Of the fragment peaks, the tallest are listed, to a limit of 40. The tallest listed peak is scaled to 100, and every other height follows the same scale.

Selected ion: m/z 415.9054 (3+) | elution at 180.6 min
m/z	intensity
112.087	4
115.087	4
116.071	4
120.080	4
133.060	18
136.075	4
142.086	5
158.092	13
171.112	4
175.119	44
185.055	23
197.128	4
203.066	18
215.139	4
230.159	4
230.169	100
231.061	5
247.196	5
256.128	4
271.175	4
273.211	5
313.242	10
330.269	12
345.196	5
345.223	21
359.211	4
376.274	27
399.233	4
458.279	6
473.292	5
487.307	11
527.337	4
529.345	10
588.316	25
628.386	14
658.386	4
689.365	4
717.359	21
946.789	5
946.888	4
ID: [+229.1629]-ASAEELAAVR (prob. 65%)
Precursor neutral mass: 1244.694 Da
Ion assignments: 112.087 imm(R-NH3), 158.092 y1-NH3, 175.119 y1, 230.169 cleaved tag, 273.211 a1, 345.223 y3, 399.233 y4-NH3, 529.345 y5, 588.316 b4, 658.386 y6, 689.365 a5, 717.359 b5

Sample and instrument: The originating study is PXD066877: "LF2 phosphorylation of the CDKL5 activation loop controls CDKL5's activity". Sample source (organism): Chlamydomonas reinhardtii. Recorded for this sample: method: TMT 6-plex, Q Exactive Plus. Cleavage enzyme: trypsin. Fragmentation = HCD.